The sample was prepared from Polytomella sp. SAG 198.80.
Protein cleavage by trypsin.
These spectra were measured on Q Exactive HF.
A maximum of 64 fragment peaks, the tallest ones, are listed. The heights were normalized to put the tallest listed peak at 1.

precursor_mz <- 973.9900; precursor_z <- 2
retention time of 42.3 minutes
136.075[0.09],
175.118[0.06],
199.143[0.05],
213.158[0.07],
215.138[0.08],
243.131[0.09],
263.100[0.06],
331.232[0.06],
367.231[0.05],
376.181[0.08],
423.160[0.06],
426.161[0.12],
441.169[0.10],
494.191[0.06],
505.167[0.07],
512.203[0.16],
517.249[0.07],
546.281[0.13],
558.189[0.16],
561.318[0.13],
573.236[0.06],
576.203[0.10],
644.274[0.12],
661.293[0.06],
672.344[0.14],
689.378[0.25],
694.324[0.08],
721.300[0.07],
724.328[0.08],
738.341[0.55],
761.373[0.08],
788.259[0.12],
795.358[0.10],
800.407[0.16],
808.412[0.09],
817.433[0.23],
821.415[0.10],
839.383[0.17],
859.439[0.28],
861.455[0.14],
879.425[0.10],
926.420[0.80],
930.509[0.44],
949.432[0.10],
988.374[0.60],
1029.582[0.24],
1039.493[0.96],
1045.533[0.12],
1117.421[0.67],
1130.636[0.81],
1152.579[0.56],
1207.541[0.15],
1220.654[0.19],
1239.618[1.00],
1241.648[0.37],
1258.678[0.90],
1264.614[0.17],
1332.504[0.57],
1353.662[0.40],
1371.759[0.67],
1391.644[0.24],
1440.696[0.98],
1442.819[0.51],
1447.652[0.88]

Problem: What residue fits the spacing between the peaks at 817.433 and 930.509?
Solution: For a gap of 113.076, the match is leucine or isoleucine (L/I), with residue mass 113.084.

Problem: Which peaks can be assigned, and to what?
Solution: 331.232 [y3 +ALK], 561.318 [y5 +TE], 689.378 [y6 +Q], 817.433 [y7 +Q], 930.509 [y8 +I], 1029.582 [y9 +V], 1130.636 [y10 +T], 1258.678 [y11 +Q], 1371.759 [y12 +I], 1442.819 [y13 +A], 505.167 [b6], 576.203 [b7 +A], 672.344 [y6-NH3], 800.407 [y7-NH3], 1241.648 [y11-NH3], 441.169 [b6-CH4SO], 512.203 [b7-CH4SO], 558.189 [b7-H2O]

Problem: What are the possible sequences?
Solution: GGM[+15.9949]DGAAIQTVIQQTEALK
Match confidence: very strong, 99%

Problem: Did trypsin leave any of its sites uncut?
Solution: No missed sites.

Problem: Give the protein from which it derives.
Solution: Peptidase M16C associated domain-containing protein (PPAR00522_LOCUS9096, A0A7S0UVG3, Polytomella parva), residues 686 to 704.

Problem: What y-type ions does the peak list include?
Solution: y3, y5, y6, y7, y8, y9, y10, y11, y12 and y13.